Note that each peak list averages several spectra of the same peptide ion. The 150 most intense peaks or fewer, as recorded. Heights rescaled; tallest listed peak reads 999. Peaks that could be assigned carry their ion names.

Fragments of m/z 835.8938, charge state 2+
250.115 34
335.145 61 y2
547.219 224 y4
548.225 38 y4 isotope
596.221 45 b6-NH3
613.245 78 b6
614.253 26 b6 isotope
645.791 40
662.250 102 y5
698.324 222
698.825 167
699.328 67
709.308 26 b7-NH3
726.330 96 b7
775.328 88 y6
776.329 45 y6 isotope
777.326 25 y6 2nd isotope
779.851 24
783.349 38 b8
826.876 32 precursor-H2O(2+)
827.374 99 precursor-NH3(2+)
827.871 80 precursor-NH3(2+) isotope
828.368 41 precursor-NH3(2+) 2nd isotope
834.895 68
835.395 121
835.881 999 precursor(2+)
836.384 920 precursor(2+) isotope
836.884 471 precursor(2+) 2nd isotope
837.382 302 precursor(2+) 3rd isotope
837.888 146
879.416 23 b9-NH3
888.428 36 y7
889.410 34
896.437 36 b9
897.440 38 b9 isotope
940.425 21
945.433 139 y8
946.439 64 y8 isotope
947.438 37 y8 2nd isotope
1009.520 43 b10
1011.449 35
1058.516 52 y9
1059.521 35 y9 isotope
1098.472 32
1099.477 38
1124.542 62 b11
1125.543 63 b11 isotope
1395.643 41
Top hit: PTDNGQIGIIDPDC(cam)R
Probability correct: 99%
Theoretical neutral mass: 1669.7730 Da
Bond coverage: 7 of 14
Residues whose order the peaks leave open: P1-Q6, P12-D13, C14-R15

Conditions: In terms of species, the sample is from Zea mays. Fragmentation was done with CID.